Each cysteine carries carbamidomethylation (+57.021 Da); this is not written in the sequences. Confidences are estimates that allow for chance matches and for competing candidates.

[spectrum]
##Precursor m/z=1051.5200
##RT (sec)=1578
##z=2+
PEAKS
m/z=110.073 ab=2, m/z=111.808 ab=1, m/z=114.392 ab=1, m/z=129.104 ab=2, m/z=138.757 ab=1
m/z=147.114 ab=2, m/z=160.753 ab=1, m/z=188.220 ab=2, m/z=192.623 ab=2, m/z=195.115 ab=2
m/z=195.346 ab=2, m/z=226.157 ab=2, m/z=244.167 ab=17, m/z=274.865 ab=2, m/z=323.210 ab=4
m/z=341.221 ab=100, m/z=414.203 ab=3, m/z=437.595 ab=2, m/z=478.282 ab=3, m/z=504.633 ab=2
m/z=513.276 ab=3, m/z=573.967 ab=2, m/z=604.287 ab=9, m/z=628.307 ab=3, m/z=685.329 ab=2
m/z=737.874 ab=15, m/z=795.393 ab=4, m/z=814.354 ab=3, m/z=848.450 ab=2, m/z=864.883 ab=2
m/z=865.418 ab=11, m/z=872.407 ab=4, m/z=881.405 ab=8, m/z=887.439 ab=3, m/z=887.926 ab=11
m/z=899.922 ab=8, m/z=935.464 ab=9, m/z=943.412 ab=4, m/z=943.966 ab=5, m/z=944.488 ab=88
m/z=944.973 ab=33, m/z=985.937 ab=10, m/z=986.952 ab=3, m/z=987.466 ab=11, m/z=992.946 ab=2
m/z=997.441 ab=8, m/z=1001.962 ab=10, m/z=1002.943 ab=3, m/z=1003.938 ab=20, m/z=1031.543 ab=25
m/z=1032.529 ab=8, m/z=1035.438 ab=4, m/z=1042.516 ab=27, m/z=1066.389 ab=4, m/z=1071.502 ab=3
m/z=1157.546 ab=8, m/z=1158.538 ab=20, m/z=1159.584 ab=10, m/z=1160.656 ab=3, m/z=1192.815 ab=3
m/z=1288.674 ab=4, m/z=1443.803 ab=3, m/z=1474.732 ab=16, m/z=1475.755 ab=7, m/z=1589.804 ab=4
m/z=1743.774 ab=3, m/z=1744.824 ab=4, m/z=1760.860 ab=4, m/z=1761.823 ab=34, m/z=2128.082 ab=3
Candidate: VDLGQN[+0.9840]GEEKSPPNASHPPK - high
Modifications: deamidation on N6
Formula: C89H140N26O33
Precursor error: +8.5 ppm
Share of listed intensity explained: 69%
Source protein: CapZ-interacting protein (RCSD1, Q6JBY9)
Protein positions: 58-77
Order taken from the database: D2-L3, G4-Q5, P12-S16
Interpreted peaks: 341.221 = y3, 944.488 = y9, 1761.823 = b17, 1042.516 = precursor-H2O^2, 1031.543 = y10, 1158.538 = b11, 244.167 = y2, 1474.732 = y14, 737.874 = y14^2, 887.926 = y17^2, 1001.962 = y19^2, 604.287 = PPNASH internal, 935.464 = y18-H2O^2, 881.405 = b17^2, 1288.674 = y12, 323.210 = y3-H2O, 872.407 = b17-H2O^2, 1744.824 = b17-NH3, 795.393 = y15^2, 943.412 = b9, 513.276 = b5, 478.282 = y4, 1071.502 = b10, 628.307 = b6, 1743.774 = b17-H2O, 414.203 = DLGQ internal, 814.354 = b8, 226.157 = y2-H2O, 147.114 = y1, 110.073 = imm. H, 685.329 = b7, 195.115 = PP internal, 129.104 = y1-H2O

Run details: Biological source: Homo sapiens. The digest was prepared with trypsin. Spectra were acquired by HCD fragmentation.